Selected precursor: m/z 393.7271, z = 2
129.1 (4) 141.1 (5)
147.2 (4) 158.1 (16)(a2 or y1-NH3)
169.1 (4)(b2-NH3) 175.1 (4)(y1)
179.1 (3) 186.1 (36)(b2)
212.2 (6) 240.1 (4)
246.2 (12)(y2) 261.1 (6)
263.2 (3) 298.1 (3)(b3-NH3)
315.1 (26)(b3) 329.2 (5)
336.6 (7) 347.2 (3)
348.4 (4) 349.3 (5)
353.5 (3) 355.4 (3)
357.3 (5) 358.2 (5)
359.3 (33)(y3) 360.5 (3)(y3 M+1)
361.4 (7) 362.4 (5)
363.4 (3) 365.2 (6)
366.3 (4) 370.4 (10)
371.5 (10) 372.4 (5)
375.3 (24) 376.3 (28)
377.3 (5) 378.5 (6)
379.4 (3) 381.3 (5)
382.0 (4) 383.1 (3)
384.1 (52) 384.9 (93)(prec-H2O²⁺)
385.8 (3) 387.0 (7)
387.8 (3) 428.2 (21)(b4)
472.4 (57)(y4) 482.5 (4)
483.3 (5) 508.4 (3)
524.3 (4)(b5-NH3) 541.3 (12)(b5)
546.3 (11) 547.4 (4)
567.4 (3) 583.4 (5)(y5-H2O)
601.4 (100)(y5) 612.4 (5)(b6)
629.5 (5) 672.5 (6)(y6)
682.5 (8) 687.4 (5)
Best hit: NAEILAR
Chance of being right: 0.99
Not ruled out: none close
Chemical formula: C33H59N11O11
Protein match: Ribonuclease R (rnr, Q185A2)
Location: 397-403
Taxon: Clostridioides difficile
Stretches of unproven order: none

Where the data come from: Taxonomy: Clostridioides difficile 630. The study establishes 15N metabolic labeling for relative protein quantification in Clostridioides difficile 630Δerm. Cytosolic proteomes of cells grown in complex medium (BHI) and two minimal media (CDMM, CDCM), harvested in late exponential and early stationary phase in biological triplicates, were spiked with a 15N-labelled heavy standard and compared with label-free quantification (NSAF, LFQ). Cytosolic protein from sonicated cells, 14N sample mixed 1:1 with 15N heavy standard, SDS-PAGE with 10 gel slices, in-gel trypsin digestion, iRT peptides; nanoLC C18 80 min gradient, LTQ Orbitrap Velos Pro, top-20 DDA. Recorded for this sample: strain: 630Δerm; material: cells; extract: cytosolic protein fraction; medium: brain heart infusion (BHI) complex medium; time: early stationary phase; internal standard: 15N-labelled cells grown on 15N-CDCM. The digestion used trypsin. Acquisition: CID on LTQ Orbitrap Velos. Fragments were measured at unit resolution, so match them within 0.5 m/z.